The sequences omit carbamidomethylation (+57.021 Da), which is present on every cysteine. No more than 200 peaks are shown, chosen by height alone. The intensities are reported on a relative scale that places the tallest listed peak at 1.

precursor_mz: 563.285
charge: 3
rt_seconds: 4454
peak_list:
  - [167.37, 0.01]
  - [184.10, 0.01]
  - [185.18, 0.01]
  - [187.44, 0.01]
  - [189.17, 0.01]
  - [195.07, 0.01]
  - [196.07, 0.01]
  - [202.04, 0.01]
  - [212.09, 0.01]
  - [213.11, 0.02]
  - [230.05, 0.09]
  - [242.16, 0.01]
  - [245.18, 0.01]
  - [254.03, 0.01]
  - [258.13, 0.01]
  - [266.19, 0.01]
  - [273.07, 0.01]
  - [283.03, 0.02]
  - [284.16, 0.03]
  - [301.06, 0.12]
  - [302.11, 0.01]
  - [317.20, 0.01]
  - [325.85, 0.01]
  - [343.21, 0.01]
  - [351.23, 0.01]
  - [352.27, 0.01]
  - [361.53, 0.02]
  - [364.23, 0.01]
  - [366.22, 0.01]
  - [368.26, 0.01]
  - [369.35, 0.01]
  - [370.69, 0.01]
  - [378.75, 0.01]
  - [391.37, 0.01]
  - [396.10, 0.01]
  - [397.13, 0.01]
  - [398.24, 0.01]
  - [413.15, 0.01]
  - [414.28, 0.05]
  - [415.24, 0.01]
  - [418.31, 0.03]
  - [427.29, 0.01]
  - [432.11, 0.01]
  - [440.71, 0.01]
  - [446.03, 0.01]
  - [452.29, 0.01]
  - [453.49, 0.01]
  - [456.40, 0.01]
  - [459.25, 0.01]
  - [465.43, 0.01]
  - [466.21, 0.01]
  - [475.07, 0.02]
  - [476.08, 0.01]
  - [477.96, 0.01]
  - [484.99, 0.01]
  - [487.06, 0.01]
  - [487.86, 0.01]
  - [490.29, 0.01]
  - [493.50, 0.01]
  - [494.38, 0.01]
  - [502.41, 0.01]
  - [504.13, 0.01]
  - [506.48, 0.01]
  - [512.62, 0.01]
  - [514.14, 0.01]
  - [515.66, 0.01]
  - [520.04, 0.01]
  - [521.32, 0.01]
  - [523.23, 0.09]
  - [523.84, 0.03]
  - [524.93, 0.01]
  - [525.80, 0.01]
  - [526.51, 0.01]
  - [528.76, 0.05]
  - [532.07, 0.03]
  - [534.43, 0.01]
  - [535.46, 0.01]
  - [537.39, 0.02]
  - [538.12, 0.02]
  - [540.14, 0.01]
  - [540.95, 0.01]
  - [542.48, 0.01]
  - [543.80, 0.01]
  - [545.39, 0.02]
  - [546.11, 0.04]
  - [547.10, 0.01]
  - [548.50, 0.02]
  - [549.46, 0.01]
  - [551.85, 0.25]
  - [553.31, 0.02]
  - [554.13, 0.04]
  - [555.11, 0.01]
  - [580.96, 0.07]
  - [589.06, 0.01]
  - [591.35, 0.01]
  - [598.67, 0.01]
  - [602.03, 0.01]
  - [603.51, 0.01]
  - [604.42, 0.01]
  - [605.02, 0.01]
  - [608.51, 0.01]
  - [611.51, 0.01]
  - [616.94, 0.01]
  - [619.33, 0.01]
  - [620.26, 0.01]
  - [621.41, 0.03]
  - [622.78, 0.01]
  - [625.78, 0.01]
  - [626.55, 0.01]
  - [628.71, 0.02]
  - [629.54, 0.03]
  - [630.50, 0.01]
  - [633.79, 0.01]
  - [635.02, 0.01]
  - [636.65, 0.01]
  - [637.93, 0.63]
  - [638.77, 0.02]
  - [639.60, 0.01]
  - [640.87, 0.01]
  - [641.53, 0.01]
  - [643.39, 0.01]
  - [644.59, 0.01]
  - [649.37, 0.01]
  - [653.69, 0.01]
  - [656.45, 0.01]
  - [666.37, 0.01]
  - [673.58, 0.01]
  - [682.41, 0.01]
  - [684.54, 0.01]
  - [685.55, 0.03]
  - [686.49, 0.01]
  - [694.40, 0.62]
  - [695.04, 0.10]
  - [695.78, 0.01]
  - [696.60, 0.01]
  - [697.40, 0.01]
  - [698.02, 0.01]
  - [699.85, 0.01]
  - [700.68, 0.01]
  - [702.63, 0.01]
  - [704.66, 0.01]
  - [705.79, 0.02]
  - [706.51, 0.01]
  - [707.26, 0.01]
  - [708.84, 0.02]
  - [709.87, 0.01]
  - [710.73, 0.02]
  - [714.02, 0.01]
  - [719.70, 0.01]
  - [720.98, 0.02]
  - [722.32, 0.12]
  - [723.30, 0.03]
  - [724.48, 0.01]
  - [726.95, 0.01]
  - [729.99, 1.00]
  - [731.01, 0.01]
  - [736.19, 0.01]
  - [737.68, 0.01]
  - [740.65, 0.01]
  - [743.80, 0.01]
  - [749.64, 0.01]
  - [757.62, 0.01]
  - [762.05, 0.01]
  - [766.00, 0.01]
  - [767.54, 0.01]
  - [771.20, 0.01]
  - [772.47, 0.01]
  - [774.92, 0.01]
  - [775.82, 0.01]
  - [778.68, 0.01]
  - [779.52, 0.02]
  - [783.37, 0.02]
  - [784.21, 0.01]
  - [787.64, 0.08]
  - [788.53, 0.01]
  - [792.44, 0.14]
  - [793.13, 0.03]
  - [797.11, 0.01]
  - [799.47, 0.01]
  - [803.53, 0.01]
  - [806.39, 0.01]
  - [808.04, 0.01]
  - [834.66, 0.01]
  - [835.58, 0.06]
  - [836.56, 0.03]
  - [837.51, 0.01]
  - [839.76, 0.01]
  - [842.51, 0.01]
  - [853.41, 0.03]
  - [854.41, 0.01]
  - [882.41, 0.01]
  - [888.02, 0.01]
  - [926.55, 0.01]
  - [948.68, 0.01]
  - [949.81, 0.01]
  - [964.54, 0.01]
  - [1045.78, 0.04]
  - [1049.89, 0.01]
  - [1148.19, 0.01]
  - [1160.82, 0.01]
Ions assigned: 230.05 b2+, 284.16 b3-NH3+, 301.06 b3+, 414.28 b4+, 415.24 b4+ iso1, 523.23 y9++, 580.96 y10++, 621.41 y5+, 637.93 y11++, 685.55 y12-H2O++, 694.40 y12++, 720.98 y13-H2O++, 722.32 y6+, 729.99 y13++, 787.64 y14++, 835.58 y7+, 836.56 y7+ iso1, 853.41 b8+, 854.41 b8+ iso1, 1045.78 y9+
Top candidate: NDALNDPLITDDHVK(+8.01)
Probability: 0.99
PTMs: a heavy SILAC label on K15
Chemical formula: C65[13C]6H114N18[15N]2O27
Calculated monoisotopic mass: 1686.8304 Da
Bonds covered: 9 of 14
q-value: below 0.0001
Protein match: Phosphoribosylaminoimidazole-succinocarboxamide synthase (purC, A6QFS5)
Protein positions: 121-135
Neutral mass: 1686.833 Da

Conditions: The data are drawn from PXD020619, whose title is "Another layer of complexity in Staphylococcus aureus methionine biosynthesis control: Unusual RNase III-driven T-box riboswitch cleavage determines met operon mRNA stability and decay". This sample is of Staphylococcus aureus subsp. aureus str. Newman origin. Cleaved with trypsin. The spectra were recorded with CID fragmentation. Expect fragment mass errors of up to 0.5 m/z.